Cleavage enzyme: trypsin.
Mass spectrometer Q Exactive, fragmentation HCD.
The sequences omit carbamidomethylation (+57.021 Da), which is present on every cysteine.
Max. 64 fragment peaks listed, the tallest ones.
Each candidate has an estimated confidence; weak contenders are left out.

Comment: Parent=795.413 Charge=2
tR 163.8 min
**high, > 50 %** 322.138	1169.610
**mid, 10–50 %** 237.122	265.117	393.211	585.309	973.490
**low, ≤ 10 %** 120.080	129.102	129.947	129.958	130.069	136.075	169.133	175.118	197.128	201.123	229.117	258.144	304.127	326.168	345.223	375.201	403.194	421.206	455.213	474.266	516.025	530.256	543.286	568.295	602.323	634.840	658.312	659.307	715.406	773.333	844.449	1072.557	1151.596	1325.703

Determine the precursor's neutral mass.
1588.811 Da, found by subtracting 1.00728 from the m/z and multiplying the difference by 2.

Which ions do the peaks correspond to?
ion	m/z
Y immonium	136.075
internal VP-CO	169.133
y(1)	175.118
internal VP	197.128
internal VE-CO	201.123
internal VE	229.117
a(2)	237.122
b(2)	265.117
b(3)-H2O	304.127
b(3)	322.138
internal PVE	326.168
y(3)	345.223
a(4)	393.211
b(4)-H2O	403.194
b(4)	421.206
internal PVEE	455.213
y(4)	474.266
internal PVEEI	568.295
y(10)++	585.309
y(5)	602.323
y(11)++	634.840
y(6)	715.406
y(7)	844.449
y(8)	973.490
y(9)	1072.557
y(10)-H2O	1151.596
y(10)	1169.610
y(12)	1325.703

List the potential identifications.
TYGVPVEEIQEGIR (prob. 99%)

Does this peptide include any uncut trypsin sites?
No.

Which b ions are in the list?
b2, b3 and b4.